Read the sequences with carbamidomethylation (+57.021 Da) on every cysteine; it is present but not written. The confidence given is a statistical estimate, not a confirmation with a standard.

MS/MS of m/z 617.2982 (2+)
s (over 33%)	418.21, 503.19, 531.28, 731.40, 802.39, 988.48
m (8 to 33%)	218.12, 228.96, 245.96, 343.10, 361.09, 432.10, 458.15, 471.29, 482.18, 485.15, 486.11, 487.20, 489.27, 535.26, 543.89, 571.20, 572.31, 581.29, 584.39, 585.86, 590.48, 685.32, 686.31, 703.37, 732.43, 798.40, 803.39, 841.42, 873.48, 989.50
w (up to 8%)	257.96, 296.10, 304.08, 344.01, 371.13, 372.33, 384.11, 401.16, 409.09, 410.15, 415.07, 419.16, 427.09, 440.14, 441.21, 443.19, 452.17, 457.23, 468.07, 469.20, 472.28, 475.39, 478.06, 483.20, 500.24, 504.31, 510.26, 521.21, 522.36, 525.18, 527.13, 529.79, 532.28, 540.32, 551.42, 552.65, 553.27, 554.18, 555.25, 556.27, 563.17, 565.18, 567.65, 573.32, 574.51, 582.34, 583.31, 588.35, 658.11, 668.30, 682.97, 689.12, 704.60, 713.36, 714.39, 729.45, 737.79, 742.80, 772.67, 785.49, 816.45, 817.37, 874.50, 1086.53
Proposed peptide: NMDAALSINRE (confidence 80%); alternatively NMDAASLINRE (confidence 15%)
The order of two neighbouring residues is in doubt.
Observed mass: 1232.582 Da
Annotated peaks for the first candidate: 218.12: a2, 245.96: b2, 304.08: y2, 343.10: b3-H2O, 361.09: b3, 401.16: y3-NH3, 415.07: b4-NH3, 418.21: y3, 419.16: y3 13C, 432.10: b4, 485.15: b5-H2O, 503.19: b5, 504.31: b5 13C, 531.28: y4, 532.28: y4 13C, 543.89: b10++, 685.32: b7-H2O, 703.37: b7, 713.36: y6-H2O, 731.40: y6, 732.43: y6 13C, 798.40: b8-H2O, 802.39: y7, 803.39: y7 13C, 816.45: b8, 873.48: y8, 874.50: y8 13C, 988.48: y9, 989.50: y9 13C, 1086.53: b10

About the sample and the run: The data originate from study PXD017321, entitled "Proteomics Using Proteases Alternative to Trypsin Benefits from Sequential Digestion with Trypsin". The analysed material came from Schizosaccharomyces pombe OY26. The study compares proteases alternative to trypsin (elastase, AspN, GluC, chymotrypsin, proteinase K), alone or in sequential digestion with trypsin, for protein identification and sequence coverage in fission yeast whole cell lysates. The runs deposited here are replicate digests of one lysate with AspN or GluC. Cleaved with Glu-C. These are CID spectra acquired on LTQ Orbitrap Elite. Fragment masses are of low resolution, good to about 0.5 m/z.